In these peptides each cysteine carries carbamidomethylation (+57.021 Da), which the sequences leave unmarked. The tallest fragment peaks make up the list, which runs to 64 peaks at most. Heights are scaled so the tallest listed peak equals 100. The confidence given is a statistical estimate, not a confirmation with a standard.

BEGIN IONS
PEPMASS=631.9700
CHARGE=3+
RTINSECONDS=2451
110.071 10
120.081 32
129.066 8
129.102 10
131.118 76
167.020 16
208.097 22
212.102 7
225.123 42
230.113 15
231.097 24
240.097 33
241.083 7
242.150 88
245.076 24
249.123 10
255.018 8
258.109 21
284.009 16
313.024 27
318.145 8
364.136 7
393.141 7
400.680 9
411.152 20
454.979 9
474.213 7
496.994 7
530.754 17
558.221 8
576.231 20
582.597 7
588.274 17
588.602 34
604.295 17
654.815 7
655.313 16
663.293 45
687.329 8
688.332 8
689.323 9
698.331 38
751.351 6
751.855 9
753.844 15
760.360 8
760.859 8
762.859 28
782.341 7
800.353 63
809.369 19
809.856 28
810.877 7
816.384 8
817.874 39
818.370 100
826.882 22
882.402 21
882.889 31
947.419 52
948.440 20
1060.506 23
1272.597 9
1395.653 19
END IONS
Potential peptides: {"LQQESTFLFHGNKTED": "high"}
Modifications: none | Monoisotopic mass: 1892.8905 Da | Precursor error: -1.2 ppm | Intensity explained: 63% | Bonds covered: 10 of 15 | Protein: Nuclear pore complex protein Nup50 (NUP50, Q9UKX7) | Organism: Homo sapiens | Neutral mass: 1892.888 Da | Order not shown by the fragments: L1-Q2, G11-K13, T14-D16
Labelled peaks: 364.136 (y3); 663.293 (y6); 800.353 (y7); 400.680 (y7^2+); 947.419 (y8); 474.213 (y8^2+); 1060.506 (y9); 530.754 (y9^2+); 604.295 (y10^2+); 654.815 (y11^2+); 1395.653 (y12); 698.331 (y12^2+); 762.859 (y13^2+); 826.882 (y14^2+); 242.150 (b2); 687.329 (b6); 245.076 (y2-H2O); 782.341 (y7-H2O); 689.323 (y12-H2O^2+); 753.844 (y13-H2O^2+); 817.874 (y14-H2O^2+); 818.370 (y14-NH3^2+); 882.402 (y15-NH3^2+); 225.123 (b2-NH3); 816.384 (b7-H2O); 230.113 (int QE-CO); 231.097 (int TE); 240.097 (int QE-H2O); 249.123 (int TF); 258.109 (int QE); 110.071 (imm(H)); 120.081 (imm(F))

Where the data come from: Organism(s): Homo sapiens. Fragmentation: HCD.